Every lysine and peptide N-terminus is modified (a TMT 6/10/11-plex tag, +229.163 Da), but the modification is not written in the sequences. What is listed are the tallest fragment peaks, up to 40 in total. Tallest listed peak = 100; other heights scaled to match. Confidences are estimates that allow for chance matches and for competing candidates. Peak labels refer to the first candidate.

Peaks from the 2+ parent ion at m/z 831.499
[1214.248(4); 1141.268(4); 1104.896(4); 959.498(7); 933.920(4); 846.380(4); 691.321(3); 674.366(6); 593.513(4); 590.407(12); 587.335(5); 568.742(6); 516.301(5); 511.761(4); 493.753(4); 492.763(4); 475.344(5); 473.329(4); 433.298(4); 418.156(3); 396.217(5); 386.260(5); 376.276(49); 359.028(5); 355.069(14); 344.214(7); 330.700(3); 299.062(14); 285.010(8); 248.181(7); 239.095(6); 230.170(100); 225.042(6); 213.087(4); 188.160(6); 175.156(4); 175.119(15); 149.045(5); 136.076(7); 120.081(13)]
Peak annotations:
- 376.276: y(1)
- 590.407: y(3)
- 344.214: b(1)
- 516.301: b(3)
- 587.335: b(4)
- 674.366: b(5)
- 959.498: b(8)
- 230.170: tag ion
Match: NTAASVGEITLK
Match confidence: 0.99
Could also be: none
Mods: only the fixed ones
Molecular formula: C67[13C]8H130N16[15N]2O23
Calculated monoisotopic mass: 1660.9765 Da
Matched intensity: 50%
Precursor neutral mass: 1660.983 Da

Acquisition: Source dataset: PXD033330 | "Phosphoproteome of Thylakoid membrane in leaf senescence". The origin of the sample is Arabidopsis thaliana. Thylakoid membrane proteins digested, TMT 6-plex labelled, mid-pH RPLC fractionated (24 concatenated fractions, 12 combined for Fe3+-NTA IMAC phosphopeptide enrichment); nanoLC (100 cm C18, 240 min gradient) Q Exactive HCD data-dependent acquisition. Proteins were proteolysed with trypsin. The instrument in this experiment was Q Exactive.